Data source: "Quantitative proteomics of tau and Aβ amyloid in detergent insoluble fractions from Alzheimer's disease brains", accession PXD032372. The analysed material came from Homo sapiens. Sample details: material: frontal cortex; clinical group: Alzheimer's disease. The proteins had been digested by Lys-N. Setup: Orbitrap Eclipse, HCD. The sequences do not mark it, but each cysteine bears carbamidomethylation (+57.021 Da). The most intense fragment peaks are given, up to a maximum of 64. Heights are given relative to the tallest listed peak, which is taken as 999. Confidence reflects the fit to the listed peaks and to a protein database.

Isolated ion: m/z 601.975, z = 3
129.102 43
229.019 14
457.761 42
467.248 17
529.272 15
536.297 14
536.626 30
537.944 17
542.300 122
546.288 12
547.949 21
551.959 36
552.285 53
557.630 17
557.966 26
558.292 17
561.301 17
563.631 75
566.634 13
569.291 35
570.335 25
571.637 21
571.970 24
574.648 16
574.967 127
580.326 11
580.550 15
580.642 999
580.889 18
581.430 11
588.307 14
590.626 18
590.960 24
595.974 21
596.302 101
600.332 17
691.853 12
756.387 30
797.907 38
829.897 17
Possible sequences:
1. KM[Oxidation]EAEREAVRQGIRD 0.60
2. something unlisted 0.40
Fragment assignments:
457.761,y8^2
467.248,y12^3
580.642,prec-CH4SO^3
588.307,y5
595.974,prec-H2O^3
596.302,prec-NH3^3
600.332,y10^2
691.853,y12-NH3^2
756.387,y13-NH3^2
829.897,y14-NH3^2